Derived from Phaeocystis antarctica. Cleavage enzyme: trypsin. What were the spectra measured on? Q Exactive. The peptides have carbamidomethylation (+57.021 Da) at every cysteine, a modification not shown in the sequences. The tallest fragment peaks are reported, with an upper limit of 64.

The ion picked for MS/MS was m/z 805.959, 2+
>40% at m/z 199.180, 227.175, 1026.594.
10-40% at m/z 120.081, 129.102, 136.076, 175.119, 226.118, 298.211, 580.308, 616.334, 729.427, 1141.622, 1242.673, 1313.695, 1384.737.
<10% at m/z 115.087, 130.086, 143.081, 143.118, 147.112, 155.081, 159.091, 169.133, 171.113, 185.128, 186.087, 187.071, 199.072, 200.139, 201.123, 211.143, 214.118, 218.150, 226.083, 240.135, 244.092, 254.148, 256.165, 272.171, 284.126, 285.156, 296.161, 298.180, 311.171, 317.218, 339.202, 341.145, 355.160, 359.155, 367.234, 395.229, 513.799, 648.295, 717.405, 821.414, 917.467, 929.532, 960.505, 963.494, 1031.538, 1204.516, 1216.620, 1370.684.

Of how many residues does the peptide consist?
A total of 15 residues.

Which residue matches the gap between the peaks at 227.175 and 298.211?
The gap comes to 71.036. The residue that fits is alanine (A), residue mass 71.037.

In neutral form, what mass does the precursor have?
1609.903 Da, found by subtracting 1.00728 from the m/z and multiplying the difference by 2.

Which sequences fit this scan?
IIAATDPSLLAQIER [very strong]

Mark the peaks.
115.087 (internal-AA-CO) | 143.081 (internal-AA) | 175.119 (y1) | 185.128 (internal-IA) | 199.180 (a2) | 201.123 (internal-SL) | 227.175 (b2) | 256.165 (internal-IAA) | 298.211 (b3) | 359.155 (internal-AATD) | 513.799 (y9^2) | 616.334 (y5) | 729.427 (y6) | 929.532 (y8) | 1026.594 (y9) | 1141.622 (y10) | 1242.673 (y11) | 1313.695 (y12) | 1384.737 (y13)

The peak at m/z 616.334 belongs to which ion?
The peak at m/z 616.334 is the ion y5, which here means the last 5 residues (AQIER), charge 1+.

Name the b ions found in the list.
b2 and b3.